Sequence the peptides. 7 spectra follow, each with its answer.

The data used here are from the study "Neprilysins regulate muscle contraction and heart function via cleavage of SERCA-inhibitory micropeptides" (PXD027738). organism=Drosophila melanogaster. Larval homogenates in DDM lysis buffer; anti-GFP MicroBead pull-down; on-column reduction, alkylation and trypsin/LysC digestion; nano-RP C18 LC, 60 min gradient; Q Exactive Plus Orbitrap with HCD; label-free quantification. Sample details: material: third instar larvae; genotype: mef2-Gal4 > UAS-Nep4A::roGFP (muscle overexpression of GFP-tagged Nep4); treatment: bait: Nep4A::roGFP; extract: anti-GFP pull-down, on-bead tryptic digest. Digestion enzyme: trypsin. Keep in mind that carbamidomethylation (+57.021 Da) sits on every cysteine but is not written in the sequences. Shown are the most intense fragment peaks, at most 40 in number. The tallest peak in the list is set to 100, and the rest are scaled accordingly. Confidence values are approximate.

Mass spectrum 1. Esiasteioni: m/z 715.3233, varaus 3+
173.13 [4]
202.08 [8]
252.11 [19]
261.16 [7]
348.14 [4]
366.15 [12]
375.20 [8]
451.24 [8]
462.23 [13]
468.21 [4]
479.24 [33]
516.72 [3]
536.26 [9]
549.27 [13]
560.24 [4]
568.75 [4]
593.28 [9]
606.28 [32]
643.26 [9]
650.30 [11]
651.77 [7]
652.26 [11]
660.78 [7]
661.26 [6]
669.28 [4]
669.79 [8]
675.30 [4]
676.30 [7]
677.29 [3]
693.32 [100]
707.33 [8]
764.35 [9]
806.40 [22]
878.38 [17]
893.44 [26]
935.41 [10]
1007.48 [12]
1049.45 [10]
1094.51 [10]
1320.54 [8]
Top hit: HNNIGGGGGNGNSNSISGSSNNK at M+1 (confidence 0.99)
Matched intensity: 92%
Cleavages seen: 20 of 22
Measured neutral mass: 2142.948 Da (M+1 peak)
Peak identities:
m/z 202.08: int NS
m/z 252.11: b2
m/z 261.16: y2
m/z 348.14: b3-18
m/z 366.15: b3
m/z 375.20: y3
m/z 451.24: a4
m/z 462.23: y4
m/z 468.21: b11^2
m/z 479.24: b4
m/z 516.72: b12-17^2
m/z 536.26: b5
m/z 549.27: y5
m/z 560.24: b13-17^2
m/z 568.75: b13^2
m/z 593.28: b6
m/z 606.28: y6
m/z 650.30: b7
m/z 660.78: b15-17^2
m/z 669.28: b15^2
m/z 669.79: b15^2 13C
m/z 675.30: y7-18
m/z 676.30: y7-17
m/z 693.32: y7
m/z 707.33: b8
m/z 764.35: b9
m/z 806.40: y8
m/z 878.38: b10
m/z 893.44: y9
m/z 935.41: b11
m/z 1007.48: y10
m/z 1049.45: b12
m/z 1094.51: y11
m/z 1320.54: b15-17

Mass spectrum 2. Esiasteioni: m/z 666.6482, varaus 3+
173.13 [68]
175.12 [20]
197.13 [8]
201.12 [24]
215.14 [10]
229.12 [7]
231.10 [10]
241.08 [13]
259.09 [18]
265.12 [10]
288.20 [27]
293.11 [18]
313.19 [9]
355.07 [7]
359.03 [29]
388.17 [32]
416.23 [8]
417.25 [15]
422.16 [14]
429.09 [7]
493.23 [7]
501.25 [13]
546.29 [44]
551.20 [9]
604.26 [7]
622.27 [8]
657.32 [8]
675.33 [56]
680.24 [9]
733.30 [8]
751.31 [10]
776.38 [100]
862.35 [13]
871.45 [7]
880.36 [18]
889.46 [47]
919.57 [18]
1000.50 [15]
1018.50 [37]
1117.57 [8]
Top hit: TVYEEEEVELTEEEIR at M+1 (confidence 0.99)
Matched intensity: 85%
Cleavages seen: 13 of 15
Measured neutral mass: 1996.923 Da (M+1 peak)
Peak identities:
m/z 173.13: a2
m/z 175.12: y1
m/z 197.13: int LT-18
m/z 201.12: b2
m/z 215.14: int LT
m/z 229.12: int EV
m/z 231.10: int TE
m/z 241.08: int EE-18
m/z 259.09: int EE
m/z 265.12: int YE-28
m/z 288.20: y2
m/z 293.11: int YE
m/z 417.25: y3
m/z 422.16: int YEE
m/z 493.23: b4
m/z 501.25: y8-17^2
m/z 546.29: y4
m/z 551.20: int YEEE
m/z 604.26: b5-18
m/z 622.27: b5
m/z 657.32: y5-18
m/z 675.33: y5
m/z 733.30: b6-18
m/z 751.31: b6
m/z 776.38: y6
m/z 862.35: b7-18
m/z 871.45: y7-18
m/z 880.36: b7
m/z 889.46: y7
m/z 1000.50: y8-18
m/z 1018.50: y8
m/z 1117.57: y9

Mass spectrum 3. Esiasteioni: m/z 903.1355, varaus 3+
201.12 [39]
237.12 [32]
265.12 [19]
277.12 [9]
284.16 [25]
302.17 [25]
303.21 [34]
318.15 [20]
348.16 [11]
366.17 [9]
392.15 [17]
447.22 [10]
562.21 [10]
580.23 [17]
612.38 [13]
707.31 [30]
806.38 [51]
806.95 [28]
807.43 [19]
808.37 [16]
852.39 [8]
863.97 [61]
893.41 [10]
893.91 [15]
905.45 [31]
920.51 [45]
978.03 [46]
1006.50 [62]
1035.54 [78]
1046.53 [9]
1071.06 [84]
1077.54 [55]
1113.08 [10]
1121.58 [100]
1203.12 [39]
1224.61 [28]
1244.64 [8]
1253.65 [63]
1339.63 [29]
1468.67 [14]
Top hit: TVTYTADDINGFNAVVQREPVVAAR at M+1 (confidence 0.90)
Matched intensity: 54%
Cleavages seen: 10 of 24
Organism: Drosophila melanogaster
Measured neutral mass: 2706.385 Da (M+1 peak)
Peak identities:
m/z 265.12: int TY
m/z 284.16: b3-18
m/z 302.17: b3
m/z 348.16: int TYT-18
m/z 366.17: int TYT
m/z 612.38: y6
m/z 806.95: y15^2
m/z 863.97: y16^2
m/z 920.51: y17^2
m/z 978.03: y18^2
m/z 1035.54: y19^2
m/z 1071.06: y20^2
m/z 1113.08: y21-17^2
m/z 1121.58: y21^2
m/z 1203.12: y22^2
m/z 1244.64: y23-18^2
m/z 1253.65: y23^2

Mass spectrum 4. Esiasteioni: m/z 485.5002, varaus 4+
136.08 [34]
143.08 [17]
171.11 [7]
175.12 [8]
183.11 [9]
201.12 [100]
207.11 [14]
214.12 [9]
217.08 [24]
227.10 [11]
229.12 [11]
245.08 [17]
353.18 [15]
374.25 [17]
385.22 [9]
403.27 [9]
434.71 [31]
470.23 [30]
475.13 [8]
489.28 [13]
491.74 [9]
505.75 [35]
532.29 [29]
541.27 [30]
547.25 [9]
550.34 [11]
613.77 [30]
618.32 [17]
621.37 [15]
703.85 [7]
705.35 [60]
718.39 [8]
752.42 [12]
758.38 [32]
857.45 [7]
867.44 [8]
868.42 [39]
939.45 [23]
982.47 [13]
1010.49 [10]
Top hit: AGQKFPEVAAAYSEDKAR at M+1 (confidence 0.99)
Matched intensity: 81%
Cleavages seen: 12 of 17
Organism: Drosophila melanogaster
Measured neutral mass: 1937.972 Da (M+1 peak)
Peak identities:
m/z 136.08: imm. Y
m/z 143.08: int AA
m/z 171.11: int VA
m/z 175.12: y1
m/z 201.12: int EV-28
m/z 214.12: int AAA
m/z 217.08: int SE
m/z 227.10: int PE
m/z 229.12: int EV
m/z 245.08: int ED
m/z 353.18: y6^2
m/z 374.25: y3
m/z 385.22: b4
m/z 434.71: y7^2
m/z 470.23: y8^2
m/z 489.28: y4
m/z 505.75: y9^2
m/z 532.29: b5
m/z 541.27: y10^2
m/z 618.32: y5
m/z 703.85: y13^2
m/z 705.35: y6
m/z 758.38: b7
m/z 857.45: b8
m/z 868.42: y7
m/z 939.45: y8
m/z 1010.49: y9

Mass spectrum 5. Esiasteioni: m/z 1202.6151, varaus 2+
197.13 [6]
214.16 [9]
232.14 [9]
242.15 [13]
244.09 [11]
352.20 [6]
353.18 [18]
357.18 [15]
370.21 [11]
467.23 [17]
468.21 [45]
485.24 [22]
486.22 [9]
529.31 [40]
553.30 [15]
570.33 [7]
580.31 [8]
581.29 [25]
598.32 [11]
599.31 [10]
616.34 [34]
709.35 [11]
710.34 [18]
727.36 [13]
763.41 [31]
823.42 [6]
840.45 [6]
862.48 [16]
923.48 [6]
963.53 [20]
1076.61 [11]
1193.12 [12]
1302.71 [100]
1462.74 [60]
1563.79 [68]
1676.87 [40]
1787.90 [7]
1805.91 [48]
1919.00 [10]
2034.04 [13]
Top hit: QLQDIELTCPELTVFSPSLGR at M+1 (confidence 0.99)
Matched intensity: 96%
Cleavages seen: 15 of 20
Measured neutral mass: 2403.216 Da (M+1 peak)
Peak identities:
m/z 214.16: a2
m/z 232.14: y2
m/z 242.15: b2
m/z 244.09: int QD
m/z 352.20: b3-18
m/z 353.18: b3-17
m/z 357.18: int LQD
m/z 370.21: b3
m/z 467.23: b4-18
m/z 468.21: b4-17
m/z 485.24: b4
m/z 486.22: int QDIE
m/z 529.31: y5
m/z 570.33: a5
m/z 580.31: b5-18
m/z 581.29: b5-17
m/z 598.32: b5
m/z 616.34: y6
m/z 709.35: b6-18
m/z 710.34: b6-17
m/z 727.36: b6
m/z 763.41: y7
m/z 823.42: b7-17
m/z 840.45: b7
m/z 862.48: y8
m/z 923.48: b8-18
m/z 963.53: y9
m/z 1076.61: y10
m/z 1193.12: precursor-18^2
m/z 1302.71: y12
m/z 1462.74: y13
m/z 1563.79: y14
m/z 1676.87: y15
m/z 1787.90: b15
m/z 1805.91: y16
m/z 1919.00: y17
m/z 2034.04: y18

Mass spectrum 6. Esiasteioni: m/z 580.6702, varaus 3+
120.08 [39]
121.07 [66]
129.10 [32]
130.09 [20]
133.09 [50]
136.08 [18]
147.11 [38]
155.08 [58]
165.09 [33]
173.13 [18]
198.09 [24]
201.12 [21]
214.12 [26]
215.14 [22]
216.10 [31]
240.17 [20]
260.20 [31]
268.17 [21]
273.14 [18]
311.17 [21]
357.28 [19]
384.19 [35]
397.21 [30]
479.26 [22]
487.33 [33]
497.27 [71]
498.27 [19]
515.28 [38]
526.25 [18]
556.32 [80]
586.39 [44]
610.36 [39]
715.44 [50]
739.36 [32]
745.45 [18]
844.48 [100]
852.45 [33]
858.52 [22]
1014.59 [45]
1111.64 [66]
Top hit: LSVNTIPGIEEVNIIK at M+1 (confidence 0.99)
Matched intensity: 65%
Cleavages seen: 9 of 15
Organism: Drosophila melanogaster
Measured neutral mass: 1738.989 Da (M+1 peak)
Peak identities:
m/z 129.10: y1-18
m/z 130.09: y1-17
m/z 147.11: y1
m/z 155.08: int PG
m/z 173.13: a2
m/z 198.09: int NT-18
m/z 201.12: b2
m/z 214.12: int VN
m/z 215.14: int TI
m/z 216.10: int NT
m/z 260.20: y2
m/z 268.17: int IPG
m/z 397.21: b4-17
m/z 497.27: b5-18
m/z 515.28: b5
m/z 526.25: int PGIEE
m/z 556.32: y10^2
m/z 586.39: y5
m/z 610.36: b6-18
m/z 715.44: y6
m/z 844.48: y7
m/z 1014.59: y9
m/z 1111.64: y10

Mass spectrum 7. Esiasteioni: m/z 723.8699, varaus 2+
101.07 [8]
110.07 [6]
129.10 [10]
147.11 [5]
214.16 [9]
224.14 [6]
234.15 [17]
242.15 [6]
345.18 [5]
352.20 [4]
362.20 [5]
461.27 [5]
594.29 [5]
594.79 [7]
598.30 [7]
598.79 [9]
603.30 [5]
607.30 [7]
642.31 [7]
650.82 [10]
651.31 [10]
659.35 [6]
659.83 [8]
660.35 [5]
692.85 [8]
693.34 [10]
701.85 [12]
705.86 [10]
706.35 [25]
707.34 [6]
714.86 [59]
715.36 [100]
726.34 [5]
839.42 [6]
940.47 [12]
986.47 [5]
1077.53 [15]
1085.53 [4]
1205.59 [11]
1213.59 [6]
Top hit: QLQHTLNEVQSK, carrying a sodium ion in place of a proton (+21.982 Da) at an undetermined site (confidence 0.90)
Measured neutral mass: 1445.725 Da
Peak identities:
m/z 101.07: a1
m/z 110.07: imm. H
m/z 129.10: y1-18
m/z 147.11: y1
m/z 214.16: a2
m/z 224.14: b2-18
m/z 234.15: y2
m/z 242.15: b2
m/z 345.18: y3-17
m/z 352.20: b3-18
m/z 362.20: y3
m/z 461.27: y4
m/z 594.29: y5-18
m/z 594.79: y10-17^2
m/z 598.30: b10-18^2
m/z 598.79: b10-17^2
m/z 603.30: y10^2
m/z 607.30: b10^2
m/z 650.82: b11^2
m/z 714.86: precursor-18^2
m/z 715.36: precursor-17^2
m/z 726.34: y6
m/z 839.42: y7
m/z 940.47: y8
m/z 986.47: b8
m/z 1077.53: y9
m/z 1085.53: b9
m/z 1205.59: y10
m/z 1213.59: b10